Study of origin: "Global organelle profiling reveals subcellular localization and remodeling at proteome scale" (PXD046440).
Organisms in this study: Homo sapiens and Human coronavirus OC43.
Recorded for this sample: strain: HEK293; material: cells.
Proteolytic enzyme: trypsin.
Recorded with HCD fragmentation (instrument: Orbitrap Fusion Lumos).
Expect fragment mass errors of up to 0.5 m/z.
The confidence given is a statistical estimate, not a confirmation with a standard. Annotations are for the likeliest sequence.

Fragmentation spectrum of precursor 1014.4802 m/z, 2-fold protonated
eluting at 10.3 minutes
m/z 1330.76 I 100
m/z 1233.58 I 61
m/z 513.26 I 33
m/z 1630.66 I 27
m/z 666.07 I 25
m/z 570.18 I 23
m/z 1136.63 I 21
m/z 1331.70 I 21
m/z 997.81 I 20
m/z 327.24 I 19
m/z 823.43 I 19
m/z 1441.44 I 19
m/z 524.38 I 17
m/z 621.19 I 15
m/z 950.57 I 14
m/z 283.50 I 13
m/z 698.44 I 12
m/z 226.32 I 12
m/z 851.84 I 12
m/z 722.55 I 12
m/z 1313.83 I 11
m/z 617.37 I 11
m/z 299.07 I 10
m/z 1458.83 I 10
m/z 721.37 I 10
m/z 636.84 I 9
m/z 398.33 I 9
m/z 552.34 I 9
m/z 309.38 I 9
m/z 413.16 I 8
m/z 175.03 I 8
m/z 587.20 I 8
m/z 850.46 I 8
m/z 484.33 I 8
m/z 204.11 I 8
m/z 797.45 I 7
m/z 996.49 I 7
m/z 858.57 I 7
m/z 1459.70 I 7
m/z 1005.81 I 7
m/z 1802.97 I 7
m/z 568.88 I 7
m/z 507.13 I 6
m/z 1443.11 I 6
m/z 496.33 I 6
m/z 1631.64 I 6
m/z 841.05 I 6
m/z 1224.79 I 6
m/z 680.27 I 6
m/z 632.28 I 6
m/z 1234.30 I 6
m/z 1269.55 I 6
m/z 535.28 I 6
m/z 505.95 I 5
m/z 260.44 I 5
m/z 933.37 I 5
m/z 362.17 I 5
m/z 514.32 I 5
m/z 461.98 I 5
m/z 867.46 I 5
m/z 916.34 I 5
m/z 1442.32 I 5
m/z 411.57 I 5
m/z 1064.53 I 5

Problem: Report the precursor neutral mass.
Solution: The m/z less the proton mass (1.00728), all multiplied by 2, is 2026.946 Da.

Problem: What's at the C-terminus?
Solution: It is arginine (R).

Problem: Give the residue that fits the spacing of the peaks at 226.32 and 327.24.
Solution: The spacing of 100.92 matches threonine (T), whose residue mass is 101.05.

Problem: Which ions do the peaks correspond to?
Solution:
175.03: y1
226.32: b2
299.07: a3
309.38: b3-H2O
327.24: b3
398.33: b4
413.16: y3
484.33: y4
552.34: b6-H2O
568.88: y10^2
570.18: b6
617.37: y11^2
621.19: y5
666.07: y12^2
680.27: b7-H2O
698.44: b7
722.55: y6
823.43: y7
851.84: y16^2
1136.63: y10
1233.58: y11
1313.83: y12-NH3
1330.76: y12
1331.70: y12+i
1458.83: y13
1459.70: y13+i
1630.66: y15
1631.64: y15+i
1802.97: y17

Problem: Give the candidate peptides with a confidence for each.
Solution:
- PQTAGDQPPPTDTTHATHR: 99%

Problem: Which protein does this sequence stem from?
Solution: DnaJ homolog subfamily B member 12 (DNAJB12, Q9NXW2, Homo sapiens), residues 54 to 72.

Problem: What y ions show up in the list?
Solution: y1, y3, y4, y5, y6, y7, y10, y11, y12, y13, y15, y16 and y17.

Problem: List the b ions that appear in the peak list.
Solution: b2, b3, b4, b6 and b7.

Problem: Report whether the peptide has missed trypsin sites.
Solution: Zero.